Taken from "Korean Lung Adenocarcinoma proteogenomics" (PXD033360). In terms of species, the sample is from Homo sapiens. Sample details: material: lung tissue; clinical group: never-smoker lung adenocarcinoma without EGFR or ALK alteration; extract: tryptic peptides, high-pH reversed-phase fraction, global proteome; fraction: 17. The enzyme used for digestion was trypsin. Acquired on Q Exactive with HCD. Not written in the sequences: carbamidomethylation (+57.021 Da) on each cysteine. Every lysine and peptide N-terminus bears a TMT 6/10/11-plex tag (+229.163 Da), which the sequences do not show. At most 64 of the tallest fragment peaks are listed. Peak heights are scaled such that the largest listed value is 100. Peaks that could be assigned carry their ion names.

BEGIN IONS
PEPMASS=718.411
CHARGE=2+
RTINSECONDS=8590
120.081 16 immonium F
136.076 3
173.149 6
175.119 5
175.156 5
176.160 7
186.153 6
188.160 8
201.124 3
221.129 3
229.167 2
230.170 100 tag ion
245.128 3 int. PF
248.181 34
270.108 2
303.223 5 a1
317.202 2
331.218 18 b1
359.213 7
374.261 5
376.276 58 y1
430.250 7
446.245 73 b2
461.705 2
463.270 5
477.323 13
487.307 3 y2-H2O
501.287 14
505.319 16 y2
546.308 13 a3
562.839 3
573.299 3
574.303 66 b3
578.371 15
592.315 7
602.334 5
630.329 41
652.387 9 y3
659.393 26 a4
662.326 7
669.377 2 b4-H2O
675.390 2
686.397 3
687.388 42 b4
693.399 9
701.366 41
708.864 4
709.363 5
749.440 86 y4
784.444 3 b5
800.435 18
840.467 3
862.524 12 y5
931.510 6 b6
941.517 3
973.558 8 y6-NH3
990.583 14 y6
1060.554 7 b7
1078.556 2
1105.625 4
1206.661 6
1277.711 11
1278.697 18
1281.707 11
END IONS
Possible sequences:
#1 TDQLPFEK [99%]
PTMs: only the fixed ones; Formula: C60[13C]8H108N12[15N]2O19; Calculated monoisotopic mass: 1434.8124 Da; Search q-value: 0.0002; From protein: Dual specificity protein phosphatase 12 (DUSP12, Q9UNI6); Residues: 133-140; Measured neutral mass: 1434.807 Da; Order not fixed by the main ion series: none